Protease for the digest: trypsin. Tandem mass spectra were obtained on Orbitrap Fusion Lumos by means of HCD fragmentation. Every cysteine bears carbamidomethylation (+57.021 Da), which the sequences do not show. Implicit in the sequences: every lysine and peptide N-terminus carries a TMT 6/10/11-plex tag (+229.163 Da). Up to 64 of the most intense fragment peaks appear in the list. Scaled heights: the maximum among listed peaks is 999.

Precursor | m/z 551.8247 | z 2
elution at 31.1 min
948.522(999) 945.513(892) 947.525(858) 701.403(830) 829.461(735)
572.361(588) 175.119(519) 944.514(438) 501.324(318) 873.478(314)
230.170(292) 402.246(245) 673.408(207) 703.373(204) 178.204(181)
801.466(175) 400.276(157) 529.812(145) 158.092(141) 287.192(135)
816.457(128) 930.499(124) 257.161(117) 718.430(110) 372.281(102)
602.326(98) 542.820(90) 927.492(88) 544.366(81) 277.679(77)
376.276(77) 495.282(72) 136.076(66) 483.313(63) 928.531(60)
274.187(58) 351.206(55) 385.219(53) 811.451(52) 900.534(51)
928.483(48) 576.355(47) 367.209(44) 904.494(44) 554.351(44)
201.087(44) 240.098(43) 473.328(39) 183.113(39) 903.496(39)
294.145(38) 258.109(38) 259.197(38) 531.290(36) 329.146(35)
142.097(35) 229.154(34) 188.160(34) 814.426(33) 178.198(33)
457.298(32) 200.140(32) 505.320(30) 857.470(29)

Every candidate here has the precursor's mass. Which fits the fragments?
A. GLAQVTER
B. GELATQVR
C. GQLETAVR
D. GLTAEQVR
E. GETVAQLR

Candidate D. For the b and y ions, the match counts are 6 for A, 8 for B, 6 for C, 14 for D and 4 for E.

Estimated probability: 99%
Assigned peaks: y1-NH3+ 158.092, y1+ 175.119, int. AE 201.087, whole tag 230.170, int. EQ-H2O 240.098, y2-NH3+ 257.161, int. EQ 258.109, a1+ 259.197, y2+ 274.187, b1+ 287.192, int. AEQ 329.146, a2+ 372.281, y3-NH3+ 385.219, b2+ 400.276, y3+ 402.246, a3+ 473.328, b3-H2O+ 483.313, b3+ 501.324, y4+ 531.290, parent-H2O++ 542.820, a4+ 544.366, b4-H2O+ 554.351, b4+ 572.361, y5+ 602.326, a5+ 673.408, b5+ 701.403, y6+ 703.373, a6+ 801.466, b6-H2O+ 811.451, y7+ 816.457, b6+ 829.461, a7+ 900.534, b7+ 928.531